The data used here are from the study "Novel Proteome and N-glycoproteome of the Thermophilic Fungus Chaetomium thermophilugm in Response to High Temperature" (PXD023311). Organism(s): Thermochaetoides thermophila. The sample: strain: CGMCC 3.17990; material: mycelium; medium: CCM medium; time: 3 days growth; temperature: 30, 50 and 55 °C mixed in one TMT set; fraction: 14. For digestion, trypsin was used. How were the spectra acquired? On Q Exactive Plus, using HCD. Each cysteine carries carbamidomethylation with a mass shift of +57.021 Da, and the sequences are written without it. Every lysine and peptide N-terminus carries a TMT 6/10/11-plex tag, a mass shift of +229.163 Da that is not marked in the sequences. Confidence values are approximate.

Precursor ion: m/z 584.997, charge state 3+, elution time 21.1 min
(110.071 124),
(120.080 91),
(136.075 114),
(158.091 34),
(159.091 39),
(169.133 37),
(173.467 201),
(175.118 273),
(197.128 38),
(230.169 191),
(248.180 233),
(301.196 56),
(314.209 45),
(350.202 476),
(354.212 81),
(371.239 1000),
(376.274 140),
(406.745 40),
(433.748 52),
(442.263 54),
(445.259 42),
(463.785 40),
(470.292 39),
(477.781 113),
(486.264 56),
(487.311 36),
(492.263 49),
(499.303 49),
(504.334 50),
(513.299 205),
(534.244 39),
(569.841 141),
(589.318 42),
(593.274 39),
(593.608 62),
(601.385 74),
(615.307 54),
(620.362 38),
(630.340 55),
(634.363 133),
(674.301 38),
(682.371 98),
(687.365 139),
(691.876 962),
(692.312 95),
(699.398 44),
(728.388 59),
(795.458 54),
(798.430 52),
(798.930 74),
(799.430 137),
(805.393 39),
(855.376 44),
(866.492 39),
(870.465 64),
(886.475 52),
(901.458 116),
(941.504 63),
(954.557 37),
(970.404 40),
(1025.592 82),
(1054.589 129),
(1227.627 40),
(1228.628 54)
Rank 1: TRPDLAAALEDPVR [very strong]
Modified residues: only the fixed ones
Chemical formula: C73[13C]4H130N21[15N]O24
Monoisotopic mass: 1751.9733 Da
Explained intensity: 66%
Bond coverage: 9 of 13
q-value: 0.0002
Protein: DNA damage-inducible protein 1 (CTHT_0029630, G0S8E8)
Stretches of unproven order: T1-D4, P12-V13
Explained peaks:
y1-NH3	158.09
internal-PV-CO	169.13
y1	175.12
internal-PV	197.13
whole tag	230.17
b4 2+	350.20
y3-NH3	354.21
y3	371.24
b5 2+	406.75
b6-NH3 2+	433.75
b6 2+	442.26
b2-NH3	470.29
b7 2+	477.78
y4	486.26
b8 2+	513.30
b9 2+	569.84
y5	615.31
b10 2+	634.36
b4-NH3	682.37
b11 2+	691.88
b4	699.40
y6	728.39
b5-NH3	795.46
y7	799.43
b6-NH3	866.49
y8	870.47
y9	941.50
b7	954.56
b8	1025.59
y10	1054.59